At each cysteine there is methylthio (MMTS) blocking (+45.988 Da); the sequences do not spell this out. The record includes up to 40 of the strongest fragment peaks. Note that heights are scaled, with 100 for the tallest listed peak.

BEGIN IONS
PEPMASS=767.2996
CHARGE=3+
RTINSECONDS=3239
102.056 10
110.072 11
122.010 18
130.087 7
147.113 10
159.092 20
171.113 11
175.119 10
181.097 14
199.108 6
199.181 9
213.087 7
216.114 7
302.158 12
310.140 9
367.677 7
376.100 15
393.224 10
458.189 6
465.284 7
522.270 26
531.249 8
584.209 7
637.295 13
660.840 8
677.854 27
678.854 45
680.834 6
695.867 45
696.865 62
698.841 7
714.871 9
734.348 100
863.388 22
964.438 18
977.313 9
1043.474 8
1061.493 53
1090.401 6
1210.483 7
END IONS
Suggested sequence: GEGWGDPCELCPTEPDEAFR, 0.99
PTMs: only the fixed ones
Molecular formula: C96H138N24O34S4
Matched intensity: 56%
Backbone bonds with an ion: 10 of 19
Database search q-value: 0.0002
Source protein: Fibrillin-1 (Fbn1, Q61554)
Position in protein: 2091-2110
Peak identities:
ion	m/z
y6	734.35
y9	1061.49
y4	522.27
y7	863.39
immonium W	159.09
y8	964.44
internal-PCE	376.10
internal-PT-H2O	181.10
y5	637.30
internal-PT-CO	171.11
y1	175.12
y3	393.22
immonium E	102.06
b9	977.31
y9-H2O	1043.47
y9++	531.25
b6-H2O	584.21
y10	1210.48
y6++	367.68
internal-DP	213.09
b10	1090.40
internal-PT	199.11

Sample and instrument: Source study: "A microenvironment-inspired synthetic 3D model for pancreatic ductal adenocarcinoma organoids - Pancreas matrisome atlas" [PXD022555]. The sample was taken from Mus musculus. The sample: strain: C57BL/6; material: pancreas; health: normal; extract: extracellular matrix proteins. The proteins underwent trypsin digestion. The mass spectrometer used for acquisition was Q Exactive HF-X.